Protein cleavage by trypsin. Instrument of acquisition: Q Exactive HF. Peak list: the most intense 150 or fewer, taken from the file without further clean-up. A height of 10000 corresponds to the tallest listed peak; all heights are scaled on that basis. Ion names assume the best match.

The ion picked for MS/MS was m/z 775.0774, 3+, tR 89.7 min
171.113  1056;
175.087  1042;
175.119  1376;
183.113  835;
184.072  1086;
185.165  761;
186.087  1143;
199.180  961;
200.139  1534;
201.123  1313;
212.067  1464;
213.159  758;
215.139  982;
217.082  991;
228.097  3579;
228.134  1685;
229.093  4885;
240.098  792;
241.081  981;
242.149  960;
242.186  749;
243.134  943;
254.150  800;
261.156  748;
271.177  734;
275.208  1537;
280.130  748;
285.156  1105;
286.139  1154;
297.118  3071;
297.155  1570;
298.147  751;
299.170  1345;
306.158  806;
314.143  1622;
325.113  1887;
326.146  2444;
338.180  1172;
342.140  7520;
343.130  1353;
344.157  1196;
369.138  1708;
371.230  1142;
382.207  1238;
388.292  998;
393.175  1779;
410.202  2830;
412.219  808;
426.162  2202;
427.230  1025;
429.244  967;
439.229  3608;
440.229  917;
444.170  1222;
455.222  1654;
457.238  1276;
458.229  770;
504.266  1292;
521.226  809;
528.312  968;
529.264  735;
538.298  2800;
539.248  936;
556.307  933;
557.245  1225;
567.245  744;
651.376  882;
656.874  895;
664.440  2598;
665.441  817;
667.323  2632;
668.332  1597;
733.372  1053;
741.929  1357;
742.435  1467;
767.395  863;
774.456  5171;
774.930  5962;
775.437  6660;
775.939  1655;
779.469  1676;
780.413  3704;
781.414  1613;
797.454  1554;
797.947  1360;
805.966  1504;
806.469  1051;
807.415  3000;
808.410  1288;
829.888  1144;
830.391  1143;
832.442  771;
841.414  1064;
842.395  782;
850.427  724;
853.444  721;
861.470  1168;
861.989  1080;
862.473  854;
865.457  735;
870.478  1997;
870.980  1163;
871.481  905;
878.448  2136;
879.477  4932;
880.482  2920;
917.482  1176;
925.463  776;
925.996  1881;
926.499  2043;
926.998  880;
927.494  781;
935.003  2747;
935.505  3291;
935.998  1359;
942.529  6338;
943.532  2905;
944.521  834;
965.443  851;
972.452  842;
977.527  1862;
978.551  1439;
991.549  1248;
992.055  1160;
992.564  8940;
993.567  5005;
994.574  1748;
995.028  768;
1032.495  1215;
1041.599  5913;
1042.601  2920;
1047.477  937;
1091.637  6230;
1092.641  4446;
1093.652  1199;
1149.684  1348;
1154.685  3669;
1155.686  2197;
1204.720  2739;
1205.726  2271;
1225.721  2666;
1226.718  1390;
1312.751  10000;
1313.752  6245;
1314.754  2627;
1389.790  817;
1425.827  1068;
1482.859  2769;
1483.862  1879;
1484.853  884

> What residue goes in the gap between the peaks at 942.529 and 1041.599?
That is a gap of 99.070, so it matches valine (V) (residue mass 99.068).

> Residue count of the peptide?
Residues: 20.

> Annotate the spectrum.
228.097: b(2) | 275.208: y(2) | 299.170: int(QGI) | 314.143: a(3) | 325.113: b(3)-NH3 | 342.140: b(3) | 371.230: int(SALV) | 388.292: y(3) | 427.230: a(4) | 444.170: int(EEQG) | 455.222: b(4) | 567.245: b(5)-NH3 | 656.874: y(11) 2+ | 664.440: y(5) | 665.441: y(5) M+1 | 741.929: y(13) 2+ | 742.435: y(13) 2+ M+1 | 779.469: y(6) | 797.454: y(14)-NH3 2+ | 805.966: y(14) 2+ | 806.469: y(14) 2+ M+1 | 861.470: y(15)-H2O 2+ | 870.478: y(15) 2+ | 870.980: y(15) 2+ M+1 | 871.481: y(15) 2+ M+2 | 925.996: y(16)-H2O 2+ | 926.499: y(16)-H2O 2+ M+1 | 926.998: y(16)-H2O 2+ M+2 | 927.494: y(16)-H2O 2+ M+3 | 935.003: y(16) 2+ | 935.505: y(16) 2+ M+1 | 935.998: y(16) 2+ M+2 | 942.529: y(7) | 943.532: y(7) M+1 | 991.549: y(17) 2+ | 992.055: y(17) 2+ M+1 | 1041.599: y(8) | 1042.601: y(8) M+1 | 1154.685: y(9) | 1155.686: y(9) M+1 | 1225.721: y(10) | 1226.718: y(10) M+1 | 1312.751: y(11) | 1313.752: y(11) M+1 | 1314.754: y(11) M+2 | 1425.827: y(12) | 1482.859: y(13) | 1483.862: y(13) M+1 | 1484.853: y(13) M+2

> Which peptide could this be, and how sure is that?
[+42.0106]-ANNIEEQGISALVYDYLLKK
Match probability: 0.99
Further peaks fit a co-eluting peptide: GTGGALVLVLYDEIK, charge 2, m/z 774.43; its peaks: 344.157: b(5) | 457.238: b(6) | 504.266: y(4) | 556.307: b(7) | 780.413: y(6) | 879.477: y(7) | 992.564: y(8) | 1091.637: y(9) | 1204.720: y(10) | 1389.790: y(13)